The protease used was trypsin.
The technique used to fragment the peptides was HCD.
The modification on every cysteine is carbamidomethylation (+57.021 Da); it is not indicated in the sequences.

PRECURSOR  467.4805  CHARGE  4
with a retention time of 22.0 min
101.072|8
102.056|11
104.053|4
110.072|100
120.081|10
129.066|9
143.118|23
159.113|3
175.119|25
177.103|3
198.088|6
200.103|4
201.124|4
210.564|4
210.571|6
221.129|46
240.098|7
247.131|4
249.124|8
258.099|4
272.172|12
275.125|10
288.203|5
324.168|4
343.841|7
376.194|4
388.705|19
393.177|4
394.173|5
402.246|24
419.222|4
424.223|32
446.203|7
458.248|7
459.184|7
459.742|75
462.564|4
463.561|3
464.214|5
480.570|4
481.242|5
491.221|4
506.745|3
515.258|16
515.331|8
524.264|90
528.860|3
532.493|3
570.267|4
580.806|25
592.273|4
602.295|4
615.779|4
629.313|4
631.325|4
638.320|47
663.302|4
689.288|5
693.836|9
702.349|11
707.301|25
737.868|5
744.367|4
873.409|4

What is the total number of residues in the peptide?
18 residues.

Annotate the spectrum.
ion	m/z
imm Q	101.072
imm E	102.056
imm H	110.072
imm F	120.081
internal AG	129.066
y1	175.119
internal AQ	200.103
a2	221.129
internal HH-CO	247.131
b2	249.124
internal HH	275.125
y7++	388.705
b4	393.177
y8++	424.223
b5-H2O	446.203
y9++	459.742
b5	464.214
y10-H2O++	515.258
y10++	524.264
y11++	580.806
b6	592.273
y12-H2O++	629.313
y12++	638.320
b7-H2O	689.288
y13-NH3++	693.836
y13++	702.349
b7	707.301
y14++	737.868

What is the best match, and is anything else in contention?
TFGSAQDLEAAGGRGHHR
Conf.: 0.99
Close rivals: none close

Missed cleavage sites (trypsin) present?
The peptide has 1, after R14.

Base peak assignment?
The ion imm H accounts for m/z 110.072: the immonium ion of histidine.

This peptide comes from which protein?
Zinc finger protein 324A (ZNF324, O75467), residues 206 to 223.